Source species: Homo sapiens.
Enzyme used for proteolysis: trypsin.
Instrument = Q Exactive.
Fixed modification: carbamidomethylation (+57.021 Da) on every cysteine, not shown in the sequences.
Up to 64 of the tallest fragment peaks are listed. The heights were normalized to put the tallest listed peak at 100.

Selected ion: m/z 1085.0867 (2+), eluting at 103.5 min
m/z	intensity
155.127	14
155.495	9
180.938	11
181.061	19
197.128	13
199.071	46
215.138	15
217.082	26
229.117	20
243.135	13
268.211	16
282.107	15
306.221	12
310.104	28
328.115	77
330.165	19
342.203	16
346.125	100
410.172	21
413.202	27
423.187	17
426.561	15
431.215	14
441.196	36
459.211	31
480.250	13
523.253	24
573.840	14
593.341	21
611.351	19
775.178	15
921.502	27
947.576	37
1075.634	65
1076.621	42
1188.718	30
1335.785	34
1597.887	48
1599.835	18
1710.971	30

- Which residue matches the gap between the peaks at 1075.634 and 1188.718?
  The spacing of 113.084 matches leucine or isoleucine (L/I), whose residue mass is 113.084.

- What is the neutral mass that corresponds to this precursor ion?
  The m/z less the proton mass (1.00728), all multiplied by 2, is 2168.159 Da.

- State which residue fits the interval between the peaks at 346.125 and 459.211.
  Observed 113.086, residue mass 113.084, matched to leucine or isoleucine (L/I).

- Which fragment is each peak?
  * 155.127 = y1 +K(+8)
* 268.211 = y2 +L
* 611.351 = y5 +DEV
* 947.576 = y8 +SLK(+8)
* 1075.634 = y10 +GA
* 1188.718 = y11 +L
* 1335.785 = y12 +F
* 1597.887 = y14 +DF
* 1710.971 = y15 +I
* 217.082 = b2 +ES
* 346.125 = b3 +E
* 459.211 = b4 +I
* 593.341 = y5-18
* 199.071 = b2-18
* 328.115 = b3-18
* 441.196 = b4-18
* 431.215 = a4
* 215.138 = EI-28 internal
* 229.117 = ID internal
* 243.135 = EI internal
* 330.165 = SEI internal
* 342.203 = IID internal
* 410.172 = DFF internal
* 523.253 = IDFF internal

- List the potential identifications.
  ESEIIDFFLGASLK(+8)DEVLK(+8)
Chance of being right: 0.99
Runners-up: n/a

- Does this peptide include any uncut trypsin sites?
  There are none.

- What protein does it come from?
  Small ribosomal subunit protein uS5 (RPS2, P15880), residues 90 to 108.